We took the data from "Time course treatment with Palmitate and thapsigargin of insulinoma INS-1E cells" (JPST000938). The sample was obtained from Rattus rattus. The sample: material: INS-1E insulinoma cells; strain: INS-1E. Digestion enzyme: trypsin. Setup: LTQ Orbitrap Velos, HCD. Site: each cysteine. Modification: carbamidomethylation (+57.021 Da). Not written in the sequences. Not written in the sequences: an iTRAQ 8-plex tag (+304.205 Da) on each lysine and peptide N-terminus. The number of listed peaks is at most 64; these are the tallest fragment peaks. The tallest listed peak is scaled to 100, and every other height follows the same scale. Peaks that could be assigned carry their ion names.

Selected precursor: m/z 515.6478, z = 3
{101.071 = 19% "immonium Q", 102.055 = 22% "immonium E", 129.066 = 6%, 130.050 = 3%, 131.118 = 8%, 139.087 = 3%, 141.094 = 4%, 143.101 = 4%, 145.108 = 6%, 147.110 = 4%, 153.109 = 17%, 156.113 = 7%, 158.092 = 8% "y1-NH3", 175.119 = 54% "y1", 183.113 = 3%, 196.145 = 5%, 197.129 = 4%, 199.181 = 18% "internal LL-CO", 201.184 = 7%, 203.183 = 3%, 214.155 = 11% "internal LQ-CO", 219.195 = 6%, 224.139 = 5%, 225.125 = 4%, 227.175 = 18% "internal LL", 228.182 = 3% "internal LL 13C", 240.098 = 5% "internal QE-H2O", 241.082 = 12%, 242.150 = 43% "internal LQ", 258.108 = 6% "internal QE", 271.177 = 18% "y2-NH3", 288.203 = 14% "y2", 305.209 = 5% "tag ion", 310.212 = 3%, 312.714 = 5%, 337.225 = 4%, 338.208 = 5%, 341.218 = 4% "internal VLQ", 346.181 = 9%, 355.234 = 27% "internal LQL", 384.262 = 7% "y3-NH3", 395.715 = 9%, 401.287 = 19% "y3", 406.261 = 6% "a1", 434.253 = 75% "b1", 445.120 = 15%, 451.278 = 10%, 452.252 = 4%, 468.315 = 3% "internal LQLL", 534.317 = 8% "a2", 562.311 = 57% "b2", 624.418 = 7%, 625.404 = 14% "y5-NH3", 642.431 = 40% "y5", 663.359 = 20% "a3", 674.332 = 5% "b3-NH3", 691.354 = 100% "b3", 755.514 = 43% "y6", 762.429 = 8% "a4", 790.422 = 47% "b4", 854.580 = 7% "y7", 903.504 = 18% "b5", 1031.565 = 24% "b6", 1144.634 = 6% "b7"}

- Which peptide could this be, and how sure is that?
  EQEVLQLLIR
Assignment confidence: 99%

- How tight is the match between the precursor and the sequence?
  Expected m/z 515.6486; deviation -1.6 ppm.

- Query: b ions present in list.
  b1, b2, b3, b4, b5, b6 and b7.